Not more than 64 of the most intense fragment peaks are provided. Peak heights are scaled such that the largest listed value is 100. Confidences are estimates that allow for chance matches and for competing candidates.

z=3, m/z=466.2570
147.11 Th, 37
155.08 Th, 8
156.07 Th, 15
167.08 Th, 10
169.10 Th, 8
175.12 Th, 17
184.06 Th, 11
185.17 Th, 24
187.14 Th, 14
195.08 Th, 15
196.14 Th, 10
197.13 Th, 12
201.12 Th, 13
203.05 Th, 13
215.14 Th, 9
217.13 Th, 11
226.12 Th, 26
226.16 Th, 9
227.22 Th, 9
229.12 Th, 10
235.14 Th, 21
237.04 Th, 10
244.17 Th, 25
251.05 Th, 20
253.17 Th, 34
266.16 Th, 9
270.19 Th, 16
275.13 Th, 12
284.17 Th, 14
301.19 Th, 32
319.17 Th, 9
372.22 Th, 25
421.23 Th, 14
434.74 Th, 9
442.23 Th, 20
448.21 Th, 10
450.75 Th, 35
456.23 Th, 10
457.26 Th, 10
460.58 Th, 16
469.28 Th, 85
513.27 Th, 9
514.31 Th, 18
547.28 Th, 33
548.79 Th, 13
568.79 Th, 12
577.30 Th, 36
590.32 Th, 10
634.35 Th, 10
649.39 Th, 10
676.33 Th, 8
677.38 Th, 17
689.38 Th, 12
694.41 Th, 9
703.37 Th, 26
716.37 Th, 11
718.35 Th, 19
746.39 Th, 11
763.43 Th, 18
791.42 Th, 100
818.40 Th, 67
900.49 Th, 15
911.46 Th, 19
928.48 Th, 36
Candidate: LRPFYNHPAGPK (0.99)
Modified residues: none
Chemical formula: C66H97N19O15
Monoisotopic mass: 1395.7412 Da
Cleavages seen: 9 of 11
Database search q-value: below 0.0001
Species: Danio rerio
Assigned peaks:
- 791.42: b6
- 469.28: y5
- 147.11: y1
- 928.48: b7
- 577.30: b10^2
- 253.17: b2-17
- 301.19: y3
- 226.12: internal PAG
- 372.22: y4
- 244.17: y2
- 235.14: y5^2
- 911.46: b7-17
- 763.43: a6
- 514.31: b4
- 175.12: b3-18^2
- 677.38: b5
- 460.58: p-17^3
- 270.19: b2
- 900.49: a7
- 548.79: b9^2
- 568.79: b10-17^2
- 456.23: b7-17^2
- 649.39: a5
- 513.27: b8^2
- 226.16: y2-18
- 155.08: internal GP
- 169.10: internal PA

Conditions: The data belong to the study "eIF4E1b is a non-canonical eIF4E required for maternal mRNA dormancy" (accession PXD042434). Origin (species): Danio rerio. The proteins were cleaved with trypsin. The method of fragmentation was HCD.